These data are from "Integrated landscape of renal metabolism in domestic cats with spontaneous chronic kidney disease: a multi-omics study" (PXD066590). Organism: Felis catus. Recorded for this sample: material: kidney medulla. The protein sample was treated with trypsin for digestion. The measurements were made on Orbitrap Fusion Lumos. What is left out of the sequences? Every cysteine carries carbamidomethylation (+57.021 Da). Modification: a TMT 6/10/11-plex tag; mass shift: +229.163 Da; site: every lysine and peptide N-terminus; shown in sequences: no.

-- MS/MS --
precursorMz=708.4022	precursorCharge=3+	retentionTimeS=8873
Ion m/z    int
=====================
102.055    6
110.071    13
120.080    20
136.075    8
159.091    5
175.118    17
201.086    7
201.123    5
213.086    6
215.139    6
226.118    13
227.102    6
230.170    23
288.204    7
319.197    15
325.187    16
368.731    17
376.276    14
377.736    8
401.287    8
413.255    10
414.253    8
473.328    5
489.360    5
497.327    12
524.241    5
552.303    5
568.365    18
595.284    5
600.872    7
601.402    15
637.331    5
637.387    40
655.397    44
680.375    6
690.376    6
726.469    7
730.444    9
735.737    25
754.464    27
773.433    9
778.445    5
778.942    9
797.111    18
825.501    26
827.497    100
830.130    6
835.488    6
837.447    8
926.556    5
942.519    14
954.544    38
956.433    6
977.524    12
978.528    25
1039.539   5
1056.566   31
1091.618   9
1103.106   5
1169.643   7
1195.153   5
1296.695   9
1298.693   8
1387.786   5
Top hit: GPIASVAELNDPESILLR
How sure: near certain
PTMs: only the fixed ones; Molecular formula: C91[13C]4H160N23[15N]O30; Calculated mass: 2122.1837 Da; Precursor mass error: +0.5 ppm; Intensity explained: 59%; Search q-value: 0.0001; Stretches of unproven order: G1-I3, S14-I15
Peak annotations: 175.12 y1, 288.20 y2, 401.29 y3, 601.40 y5, 730.44 y6, 827.50 y7, 414.25 y7 2+, 942.52 y8, 1056.57 y9, 1169.64 y10, 1298.69 y11, 497.33 b3, 568.37 b4, 655.40 b5, 754.46 b6, 825.50 b7, 954.54 b8, 1296.70 b11, 1039.54 y9-NH3, 637.39 b5-H2O, 726.47 a6, 201.09 internal AE, 201.12 internal SI, 213.09 internal DP, 227.10 internal PE, 102.06 E immonium, 230.17 intact tag